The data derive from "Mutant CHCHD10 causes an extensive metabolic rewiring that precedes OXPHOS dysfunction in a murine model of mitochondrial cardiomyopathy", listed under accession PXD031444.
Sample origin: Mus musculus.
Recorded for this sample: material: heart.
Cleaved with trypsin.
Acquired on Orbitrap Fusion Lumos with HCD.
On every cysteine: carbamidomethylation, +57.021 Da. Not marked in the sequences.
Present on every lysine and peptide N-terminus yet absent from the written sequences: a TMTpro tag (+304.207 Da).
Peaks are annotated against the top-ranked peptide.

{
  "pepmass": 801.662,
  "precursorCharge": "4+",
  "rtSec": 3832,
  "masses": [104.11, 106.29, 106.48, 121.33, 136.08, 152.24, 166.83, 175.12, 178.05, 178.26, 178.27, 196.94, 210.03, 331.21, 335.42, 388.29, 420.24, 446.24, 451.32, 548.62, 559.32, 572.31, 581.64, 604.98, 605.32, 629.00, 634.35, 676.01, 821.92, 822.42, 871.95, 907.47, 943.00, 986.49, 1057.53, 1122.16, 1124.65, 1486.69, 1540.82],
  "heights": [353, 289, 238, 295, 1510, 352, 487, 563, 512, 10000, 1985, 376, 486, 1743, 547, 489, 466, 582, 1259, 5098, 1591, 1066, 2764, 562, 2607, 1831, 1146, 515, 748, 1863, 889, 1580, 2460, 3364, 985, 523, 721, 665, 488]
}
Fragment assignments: 175.12: y1 +R, 331.21: y3 +GV, 446.24: y4 +N[Deamidated], 559.32: y5 +L, 986.49: y9, 1057.53: y10 +A, 420.24: b1 +D, 634.35: b5++, 822.42: b9++, 548.62: b9+++, 871.95: b10++ +V, 581.64: b10+++, 907.47: b11++ +A, 605.32: b11+++, 629.00: b12+++ +A, 136.08: Y immonium
Shortlist:
- DHYKDFGGDVAAYVAPTNDLN[Deamidated]GVR [99%]
Theoretical neutral mass: 3202.6180 Da
Matched intensity: 53%
Backbone bonds with an ion: 12 of 23
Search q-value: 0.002
Protein: Clustered mitochondria protein homolog (Cluh, Q5SW19)
Residues: 434-457
Organism: Mus musculus
Observed mass: 3202.619 Da
Residues whose order the peaks leave open: H2-D5, F6-D9, Y13-V14, P16-D19, G22-V23